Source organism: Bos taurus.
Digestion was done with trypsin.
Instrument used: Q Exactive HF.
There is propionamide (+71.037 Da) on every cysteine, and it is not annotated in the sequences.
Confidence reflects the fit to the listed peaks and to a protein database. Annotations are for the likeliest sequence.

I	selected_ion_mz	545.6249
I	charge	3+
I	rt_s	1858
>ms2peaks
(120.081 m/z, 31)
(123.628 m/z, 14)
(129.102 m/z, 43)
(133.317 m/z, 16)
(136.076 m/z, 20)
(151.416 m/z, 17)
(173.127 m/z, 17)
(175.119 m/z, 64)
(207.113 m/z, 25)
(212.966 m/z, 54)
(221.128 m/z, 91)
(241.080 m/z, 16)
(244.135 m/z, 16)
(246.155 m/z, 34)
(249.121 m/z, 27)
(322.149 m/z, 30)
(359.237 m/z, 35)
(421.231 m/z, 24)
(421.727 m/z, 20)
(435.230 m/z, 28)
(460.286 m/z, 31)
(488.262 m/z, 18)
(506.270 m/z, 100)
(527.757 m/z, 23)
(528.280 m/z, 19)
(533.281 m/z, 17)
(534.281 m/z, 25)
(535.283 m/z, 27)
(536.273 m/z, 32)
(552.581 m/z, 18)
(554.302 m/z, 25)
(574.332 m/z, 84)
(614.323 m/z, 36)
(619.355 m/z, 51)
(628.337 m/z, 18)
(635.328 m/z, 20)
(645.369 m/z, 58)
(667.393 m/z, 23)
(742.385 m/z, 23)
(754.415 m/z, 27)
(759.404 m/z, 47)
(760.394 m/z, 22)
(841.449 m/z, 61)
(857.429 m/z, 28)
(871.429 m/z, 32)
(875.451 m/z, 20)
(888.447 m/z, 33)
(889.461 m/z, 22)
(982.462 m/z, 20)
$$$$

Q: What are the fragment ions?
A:
175.12	y_1+
246.16	y_2+
359.24	y_3+
460.29	y_4+
574.33	y_5+
645.37	y_6+
759.40	y_7+
888.45	y_8+
322.15	b_3+
435.23	b_4+
506.27	b_5+
619.36	b_6+
628.34	y_6-NH3+
742.39	y_7-NH3+
871.43	y_8-NH3+
760.39	y_14-H2O++
488.26	b_5-H2O+

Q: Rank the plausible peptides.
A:
1. PSHLAIQENANTLAR - firm